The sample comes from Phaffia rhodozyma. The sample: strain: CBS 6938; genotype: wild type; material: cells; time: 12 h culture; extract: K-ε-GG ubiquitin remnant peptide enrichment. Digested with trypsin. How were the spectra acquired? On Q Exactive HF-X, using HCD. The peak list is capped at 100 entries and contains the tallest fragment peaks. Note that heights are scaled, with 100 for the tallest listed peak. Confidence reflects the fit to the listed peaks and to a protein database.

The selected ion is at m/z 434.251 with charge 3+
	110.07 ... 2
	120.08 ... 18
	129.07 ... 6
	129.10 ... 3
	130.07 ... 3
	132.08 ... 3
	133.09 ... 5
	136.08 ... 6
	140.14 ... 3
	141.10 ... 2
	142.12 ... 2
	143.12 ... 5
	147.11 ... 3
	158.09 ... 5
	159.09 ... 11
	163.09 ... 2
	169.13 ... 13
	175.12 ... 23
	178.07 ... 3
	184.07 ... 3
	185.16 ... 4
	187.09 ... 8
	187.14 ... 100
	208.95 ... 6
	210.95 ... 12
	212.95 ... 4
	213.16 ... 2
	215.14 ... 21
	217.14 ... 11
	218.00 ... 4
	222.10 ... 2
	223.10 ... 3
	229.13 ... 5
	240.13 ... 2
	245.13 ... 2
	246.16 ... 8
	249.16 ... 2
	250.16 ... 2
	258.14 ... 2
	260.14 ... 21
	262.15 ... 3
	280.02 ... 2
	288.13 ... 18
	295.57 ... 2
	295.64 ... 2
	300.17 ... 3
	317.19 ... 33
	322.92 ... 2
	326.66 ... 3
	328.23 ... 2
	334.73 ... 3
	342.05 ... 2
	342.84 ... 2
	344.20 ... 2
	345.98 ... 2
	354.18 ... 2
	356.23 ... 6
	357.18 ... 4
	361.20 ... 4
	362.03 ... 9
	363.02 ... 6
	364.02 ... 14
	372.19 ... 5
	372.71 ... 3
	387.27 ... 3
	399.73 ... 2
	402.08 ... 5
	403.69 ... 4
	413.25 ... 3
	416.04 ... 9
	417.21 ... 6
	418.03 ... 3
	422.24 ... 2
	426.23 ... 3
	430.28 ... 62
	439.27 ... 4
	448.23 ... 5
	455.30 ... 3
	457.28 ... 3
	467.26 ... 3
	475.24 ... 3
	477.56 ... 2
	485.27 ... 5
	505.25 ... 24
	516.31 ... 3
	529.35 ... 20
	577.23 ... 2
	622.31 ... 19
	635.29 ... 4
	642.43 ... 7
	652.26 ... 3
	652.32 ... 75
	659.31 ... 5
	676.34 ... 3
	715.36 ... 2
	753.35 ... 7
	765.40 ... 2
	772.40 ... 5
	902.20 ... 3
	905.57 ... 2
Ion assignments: 175.12 (y1); 246.16 (y2); 317.19 (y3); 430.28 (y4); 529.35 (y5); 642.43 (y6); 288.13 (b2); 659.31 (b4); 772.40 (b5); 158.09 (y1-17); 229.13 (y2-17); 300.17 (y3-17); 413.25 (y4-17); 260.14 (a2); 455.30 (internal-K[+114.0429]LV); 467.26 (internal-EK[+114.0429]L-18); 485.27 (internal-EK[+114.0429]L); 159.09 (imm W)
Peptide call: TWEK[+114.0429]LVLAAR
Probability: 0.99
Alternative assignments: none
Mods: a diglycine remnant of ubiquitin on K4 | Calculated monoisotopic mass: 1299.7299 Da | Share of listed intensity explained: 30%